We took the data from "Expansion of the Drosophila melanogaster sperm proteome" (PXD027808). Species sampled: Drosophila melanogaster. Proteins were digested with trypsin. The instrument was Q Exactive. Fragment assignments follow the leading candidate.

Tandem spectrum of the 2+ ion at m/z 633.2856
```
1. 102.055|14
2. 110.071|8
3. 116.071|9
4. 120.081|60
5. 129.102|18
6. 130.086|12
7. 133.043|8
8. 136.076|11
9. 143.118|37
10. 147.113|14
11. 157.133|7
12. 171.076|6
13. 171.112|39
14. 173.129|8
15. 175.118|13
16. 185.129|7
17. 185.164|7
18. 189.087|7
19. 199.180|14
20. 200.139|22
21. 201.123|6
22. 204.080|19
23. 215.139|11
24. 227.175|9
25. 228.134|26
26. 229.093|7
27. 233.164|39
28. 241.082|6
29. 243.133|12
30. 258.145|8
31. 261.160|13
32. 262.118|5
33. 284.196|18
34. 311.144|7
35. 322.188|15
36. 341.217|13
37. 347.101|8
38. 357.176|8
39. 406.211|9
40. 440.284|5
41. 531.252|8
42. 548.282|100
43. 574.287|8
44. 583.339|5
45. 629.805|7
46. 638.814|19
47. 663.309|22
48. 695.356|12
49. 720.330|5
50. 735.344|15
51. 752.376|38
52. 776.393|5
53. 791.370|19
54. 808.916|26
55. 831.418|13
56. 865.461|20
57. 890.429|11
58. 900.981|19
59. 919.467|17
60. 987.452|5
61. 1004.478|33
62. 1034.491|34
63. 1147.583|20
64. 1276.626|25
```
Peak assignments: 147.113 y1 +K; 735.344 y5; 919.467 y7 +AL; 1034.491 y8 +D; 347.101 b3 +C[Carbamidomethyl]AD; 129.102 y1-H2O; 130.086 y1-NH3; 531.252 y4-H2O; 133.043 a1; 204.080 a2; 102.055 imm(E)
Assignment: C[Carbamidomethyl]ADALWC[Carbamidomethyl]ELK
Certainty: 90%
Competing matches: -
PTMs: carbamidomethylation on C1 and carbamidomethylation on C7; Elemental formula: C54H84N14O17S2; Monoisotopic mass: 1264.5580 Da; Precursor error: -1.1 ppm; Share of listed intensity explained: 16%; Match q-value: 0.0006; Neutral mass: 1264.557 Da; Residues the ladder does not order: C1-A2, A4-L5, W6-L9
Probable second peptide in the scan: IFNNIDPEFR/2 at m/z 632.82, with 175.118 y1; 261.160 b2; 322.188 y2; 548.282 y4; 663.309 y5; 776.393 y6; 890.429 y7; 1004.478 y8